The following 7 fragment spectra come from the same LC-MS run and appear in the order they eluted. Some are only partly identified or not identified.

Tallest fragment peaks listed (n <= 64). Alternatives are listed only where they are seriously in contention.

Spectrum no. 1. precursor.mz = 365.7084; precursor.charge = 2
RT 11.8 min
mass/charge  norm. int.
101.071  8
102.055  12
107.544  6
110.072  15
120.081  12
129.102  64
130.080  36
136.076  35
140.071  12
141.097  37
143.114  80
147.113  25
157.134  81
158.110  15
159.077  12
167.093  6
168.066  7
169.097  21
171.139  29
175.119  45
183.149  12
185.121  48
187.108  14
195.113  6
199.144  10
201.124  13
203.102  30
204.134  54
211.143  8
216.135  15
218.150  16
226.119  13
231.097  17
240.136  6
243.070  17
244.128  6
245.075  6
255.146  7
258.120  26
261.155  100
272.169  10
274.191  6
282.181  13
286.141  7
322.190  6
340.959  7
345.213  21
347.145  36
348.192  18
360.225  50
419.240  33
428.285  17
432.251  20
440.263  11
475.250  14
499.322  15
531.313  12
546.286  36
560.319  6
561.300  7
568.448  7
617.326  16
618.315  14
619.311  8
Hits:
1. LAADVGK(cam) 0.60
Precursor neutral mass: 729.402 Da
Ions assigned:
a2+: 157.134
y1-NH3+: 187.108
y1+: 204.134
y2-NH3+: 244.128
y2+: 261.155
ADV internal: 286.141
y3+: 360.225
y4+: 475.250
y5+: 546.286
y6+: 617.326

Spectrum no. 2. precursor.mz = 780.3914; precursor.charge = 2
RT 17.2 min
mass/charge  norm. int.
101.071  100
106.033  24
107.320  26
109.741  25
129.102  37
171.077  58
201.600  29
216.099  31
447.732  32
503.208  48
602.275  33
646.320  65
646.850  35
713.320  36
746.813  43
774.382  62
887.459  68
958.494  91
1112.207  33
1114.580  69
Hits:
1. (cam)-ASTEGVAIQGQQGTR 0.70
Precursor neutral mass: 1558.768 Da
Ions assigned:
a1+: 101.071
b2+: 216.099
b5+: 503.208
b6+: 602.275
y6+: 646.320
y7+: 774.382
y8+: 887.459
y9+: 958.494
y11+: 1114.580

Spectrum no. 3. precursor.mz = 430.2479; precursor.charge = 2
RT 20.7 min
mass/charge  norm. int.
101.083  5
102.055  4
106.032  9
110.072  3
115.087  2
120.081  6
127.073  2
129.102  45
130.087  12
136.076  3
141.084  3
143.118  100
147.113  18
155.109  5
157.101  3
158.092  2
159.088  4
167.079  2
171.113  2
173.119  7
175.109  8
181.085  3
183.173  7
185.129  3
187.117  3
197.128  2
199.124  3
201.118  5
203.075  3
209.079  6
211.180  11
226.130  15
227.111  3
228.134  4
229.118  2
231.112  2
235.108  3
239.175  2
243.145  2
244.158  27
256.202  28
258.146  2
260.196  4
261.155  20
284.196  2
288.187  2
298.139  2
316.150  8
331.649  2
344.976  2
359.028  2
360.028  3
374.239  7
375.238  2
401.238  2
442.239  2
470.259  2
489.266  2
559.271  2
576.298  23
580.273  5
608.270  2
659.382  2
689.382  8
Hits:
1. (cam)-LISDINK 0.90
Formula: C37H66N10O13
Cleavages seen: 6 of 6
Precursor neutral mass: 858.481 Da
Order not fixed by the main ion series: none
Ions assigned:
y1-H2O+: 129.102
y1-NH3+: 130.087
a1+: 143.118
y1+: 147.113
b1+: 171.113
IN internal: 228.134
DI internal: 229.118
y2-H2O+: 243.145
a2+: 256.202
y2+: 261.155
b2+: 284.196
ISD-H2O internal: 298.139
ISD internal: 316.150
y3+: 374.239
y4+: 489.266
y5-NH3+: 559.271
y5+: 576.298
y6+: 689.382

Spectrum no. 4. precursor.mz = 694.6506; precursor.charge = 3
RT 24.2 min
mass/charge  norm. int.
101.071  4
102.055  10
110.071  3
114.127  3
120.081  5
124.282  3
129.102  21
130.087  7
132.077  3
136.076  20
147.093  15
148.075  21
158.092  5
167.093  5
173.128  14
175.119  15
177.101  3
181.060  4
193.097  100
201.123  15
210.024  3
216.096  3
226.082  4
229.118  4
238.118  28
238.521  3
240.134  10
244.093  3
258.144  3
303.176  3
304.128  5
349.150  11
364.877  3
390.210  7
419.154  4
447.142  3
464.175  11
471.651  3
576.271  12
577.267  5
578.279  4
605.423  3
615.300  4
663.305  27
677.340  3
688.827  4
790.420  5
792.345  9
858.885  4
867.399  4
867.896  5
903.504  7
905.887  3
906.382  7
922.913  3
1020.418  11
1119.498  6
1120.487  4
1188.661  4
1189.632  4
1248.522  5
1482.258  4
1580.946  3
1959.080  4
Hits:
1. (cam)-YQDIEKEVNNESGESQR 0.75
Precursor neutral mass: 2080.930 Da
Ions assigned:
imm Q: 101.071
imm E: 102.055
imm Y: 136.076
y1-NH3+: 158.092
y1+: 175.119
a1+: 193.097
DI-CO internal: 201.123
SQ internal: 216.096
DI internal: 229.118
EK-H2O internal: 240.134
QD internal: 244.093
EK internal: 258.144
y2+: 303.176
b2+: 349.150
y3+: 390.210
b3-NH3+: 447.142
b3+: 464.175
y5+: 576.271
b4+: 577.267
y6+: 663.305
y12++: 688.827
y7+: 792.345
y15-NH3++: 858.885
y15++: 867.399
y15++ isotope: 867.896
y8+: 906.382
y16-NH3++: 922.913
y9+: 1020.418
y10+: 1119.498
y11+: 1248.522

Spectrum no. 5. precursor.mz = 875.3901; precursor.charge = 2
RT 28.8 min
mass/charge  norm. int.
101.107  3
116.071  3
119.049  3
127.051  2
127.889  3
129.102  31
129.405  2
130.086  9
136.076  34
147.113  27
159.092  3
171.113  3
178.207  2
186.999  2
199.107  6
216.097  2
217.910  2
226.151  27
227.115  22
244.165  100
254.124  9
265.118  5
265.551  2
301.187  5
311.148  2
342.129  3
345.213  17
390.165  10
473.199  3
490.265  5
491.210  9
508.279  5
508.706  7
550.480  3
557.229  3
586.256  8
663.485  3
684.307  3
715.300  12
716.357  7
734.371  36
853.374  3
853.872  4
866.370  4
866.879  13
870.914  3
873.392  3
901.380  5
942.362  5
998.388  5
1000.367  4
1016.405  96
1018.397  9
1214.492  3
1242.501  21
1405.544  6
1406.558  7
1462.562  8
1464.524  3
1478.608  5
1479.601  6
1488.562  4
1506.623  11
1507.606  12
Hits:
1. NRE(cam)EEWDPEYTPK 0.30
2. NREE(cam)EWDPEYTPK 0.25
3. (cam)-NREEEWDPEYTPK 0.20
Too few site-determining ions to place the modification firmly.
Precursor neutral mass: 1748.766 Da
Ions assigned, assuming the first:
imm K: 101.107
y1-H2O+: 129.102
y1-NH3+: 130.086
imm Y: 136.076
y1+: 147.113
imm W: 159.092
TP-CO internal: 171.113
TP internal: 199.107
y2+: 244.165
b2-NH3+: 254.124
YT internal: 265.118
DPE internal: 342.129
y3+: 345.213
PEY internal: 390.165
y4-H2O+: 490.265
PEYT internal: 491.210
y4+: 508.279
b7++: 508.706
b8++: 557.229
b4+: 586.256
b5+: 715.300
y6-H2O+: 716.357
y6+: 734.371
precursor-NH3++: 866.879
b6+: 901.380
b7-H2O+: 998.388
b7+: 1016.405
b9+: 1242.501
a11+: 1478.608
a11+ isotope: 1479.601
b11+: 1506.623

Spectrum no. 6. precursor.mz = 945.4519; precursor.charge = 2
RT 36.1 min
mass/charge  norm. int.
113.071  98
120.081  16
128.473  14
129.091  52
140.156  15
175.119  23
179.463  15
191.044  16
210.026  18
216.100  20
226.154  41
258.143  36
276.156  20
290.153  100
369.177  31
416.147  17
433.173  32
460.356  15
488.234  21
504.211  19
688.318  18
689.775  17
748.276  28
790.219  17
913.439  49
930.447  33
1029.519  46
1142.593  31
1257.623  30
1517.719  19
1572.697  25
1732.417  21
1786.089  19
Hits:
1. (cam)-M(ox)LDAEDIVNTARPDEK 0.70
Precursor neutral mass: 1888.889 Da
Ions assigned:
y2-H2O+: 258.143
y2+: 276.156
a2+: 290.153
b3-CH4SO+: 369.177
b3+: 433.173
y4+: 488.234
b4+: 504.211
b6+: 748.276
y8-NH3+: 913.439
y8+: 930.447
y9+: 1029.519
y10+: 1142.593
y11+: 1257.623

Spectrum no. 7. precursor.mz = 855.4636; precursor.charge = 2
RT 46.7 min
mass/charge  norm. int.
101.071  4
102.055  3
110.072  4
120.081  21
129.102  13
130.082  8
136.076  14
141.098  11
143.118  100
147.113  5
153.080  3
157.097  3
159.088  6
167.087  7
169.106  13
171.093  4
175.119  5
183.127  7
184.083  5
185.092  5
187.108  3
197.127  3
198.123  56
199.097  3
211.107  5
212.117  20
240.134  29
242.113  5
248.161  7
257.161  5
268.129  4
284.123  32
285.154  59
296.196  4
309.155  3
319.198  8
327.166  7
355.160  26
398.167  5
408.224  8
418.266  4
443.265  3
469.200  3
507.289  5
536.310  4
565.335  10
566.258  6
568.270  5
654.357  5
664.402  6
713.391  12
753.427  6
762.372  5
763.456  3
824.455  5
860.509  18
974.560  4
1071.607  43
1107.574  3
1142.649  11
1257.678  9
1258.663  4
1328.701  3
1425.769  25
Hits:
1. (cam)-LNPADAPNPVVFVATK 0.70
Precursor neutral mass: 1708.913 Da
Ions assigned:
imm F: 120.081
y1-H2O+: 129.102
a1+: 143.118
y1+: 147.113
PV internal: 197.127
y2+: 248.161
a2+: 257.161
b2-NH3+: 268.129
PAD internal: 284.123
b2+: 285.154
PVV internal: 296.196
PNP internal: 309.155
y3+: 319.198
PADA internal: 355.160
NPAD internal: 398.167
PNPV internal: 408.224
y4+: 418.266
PVVF internal: 443.265
PNPVV internal: 507.289
y10++: 536.310
y5+: 565.335
PADAPN internal: 566.258
b5+: 568.270
PNPVVF internal: 654.357
y6+: 664.402
y14++: 713.391
y7+: 763.456
y8+: 860.509
y9+: 974.560
y10+: 1071.607
y11+: 1142.649
y12+: 1257.678
y13+: 1328.701
y14+: 1425.769

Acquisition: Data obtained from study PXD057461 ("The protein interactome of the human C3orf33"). Sample: Homo sapiens. The study maps the protein interaction partners of the poorly characterised human protein C3orf33. U2OS cells stably expressing C3orf33 with an N-terminal or C-terminal 3xFlag tag were used for anti-Flag affinity purification followed by mass spectrometry. Enzyme used for proteolysis: trypsin. Instrument for these spectra: Q Exactive.